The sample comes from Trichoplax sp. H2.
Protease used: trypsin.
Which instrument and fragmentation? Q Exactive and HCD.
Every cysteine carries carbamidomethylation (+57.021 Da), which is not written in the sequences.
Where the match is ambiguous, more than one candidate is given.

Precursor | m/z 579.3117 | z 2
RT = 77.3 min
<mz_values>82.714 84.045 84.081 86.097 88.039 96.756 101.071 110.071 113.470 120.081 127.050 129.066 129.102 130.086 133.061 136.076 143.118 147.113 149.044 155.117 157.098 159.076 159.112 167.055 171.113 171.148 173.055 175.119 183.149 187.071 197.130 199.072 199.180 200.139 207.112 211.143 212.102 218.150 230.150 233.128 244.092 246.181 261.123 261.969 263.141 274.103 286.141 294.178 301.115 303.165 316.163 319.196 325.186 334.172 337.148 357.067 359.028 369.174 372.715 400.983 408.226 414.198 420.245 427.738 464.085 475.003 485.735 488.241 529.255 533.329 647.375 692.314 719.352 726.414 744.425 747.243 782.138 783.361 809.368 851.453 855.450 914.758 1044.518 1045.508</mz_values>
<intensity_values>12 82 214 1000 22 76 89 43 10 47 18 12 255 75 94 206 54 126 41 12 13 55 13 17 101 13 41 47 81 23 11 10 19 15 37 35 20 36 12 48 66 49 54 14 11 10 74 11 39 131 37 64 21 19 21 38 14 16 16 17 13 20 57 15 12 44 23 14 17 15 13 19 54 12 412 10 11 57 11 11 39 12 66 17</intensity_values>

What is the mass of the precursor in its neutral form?
Take the m/z, subtract 1.00728, multiply what remains by 2, and you get 1156.609 Da.

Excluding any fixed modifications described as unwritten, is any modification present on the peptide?
None.

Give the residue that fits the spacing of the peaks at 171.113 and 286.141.
The interval measures 115.028 and matches aspartate (D), residue mass 115.027.

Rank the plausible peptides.
IGDQPNLTTAK
Confidence: 0.99

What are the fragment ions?
Imm-Q-NH3: 84.05
Imm-K-NH3: 84.08
Imm-L/I: 86.10
Imm-D: 88.04
Imm-Q: 101.07
y1-H2O: 129.10
y1-NH3: 130.09
a2: 143.12
y1: 147.11
b2: 171.11
int GD: 173.06
y2-H2O: 200.14
int PN: 212.10
y2: 218.15
int DQ: 244.09
b3: 286.14
int GDQ: 301.12
y3: 319.20
int PNL: 325.19
y7(2+): 372.72
b4: 414.20
y4: 420.25
y8-H2O(2+): 427.74
y5: 533.33
y6: 647.38
y7-H2O: 726.41
y7: 744.43
y8-NH3: 855.45

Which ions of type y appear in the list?
y1, y2, y3, y4, y5, y6 and y7.

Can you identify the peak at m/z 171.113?
Identity of m/z 171.113: b2 - the first 2 residues (IG), charge 1+.

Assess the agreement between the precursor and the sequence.
The theoretical m/z is 579.3117, which gives an error of 0.0 ppm.